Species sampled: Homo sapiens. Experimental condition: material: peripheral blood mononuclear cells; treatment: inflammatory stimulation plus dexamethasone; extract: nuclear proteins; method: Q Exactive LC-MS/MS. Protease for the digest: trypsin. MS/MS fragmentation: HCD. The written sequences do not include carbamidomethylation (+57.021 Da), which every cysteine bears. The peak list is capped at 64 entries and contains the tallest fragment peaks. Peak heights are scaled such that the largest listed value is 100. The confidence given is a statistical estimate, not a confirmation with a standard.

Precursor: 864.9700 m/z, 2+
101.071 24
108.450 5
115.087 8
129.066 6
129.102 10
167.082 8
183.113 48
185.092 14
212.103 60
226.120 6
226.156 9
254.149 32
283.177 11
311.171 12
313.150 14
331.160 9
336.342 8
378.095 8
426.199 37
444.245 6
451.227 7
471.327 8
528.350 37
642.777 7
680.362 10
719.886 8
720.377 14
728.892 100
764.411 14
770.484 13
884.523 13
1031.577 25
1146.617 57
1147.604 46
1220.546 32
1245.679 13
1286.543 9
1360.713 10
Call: ISAPNVDFNLEGPKVK via the M+1 peak
Confidence: 90%
Molecular formula: C78H126N20O24
Theoretical neutral mass: 1726.9254 Da
Matched intensity: 70%
From protein: Neuroblast differentiation-associated protein AHNAK (AHNAK, Q09666)
Location: 5447-5462
Species: Homo sapiens
Neutral mass: 1727.925 Da (M+1 peak)
Marked peaks:
471.327 → y4
528.350 → y5
770.484 → y7
884.523 → y8
1031.577 → y9
1146.617 → y10
1245.679 → y11
680.362 → y12²⁺
728.892 → y13²⁺
764.411 → y14²⁺
129.102 → y1-H2O
719.886 → y13-H2O²⁺
720.377 → y13-NH3²⁺
183.113 → b2-H2O
254.149 → b3-H2O
212.103 → internal PN
226.156 → internal PK
283.177 → internal GPK
311.171 → internal PNV
426.199 → internal PNVD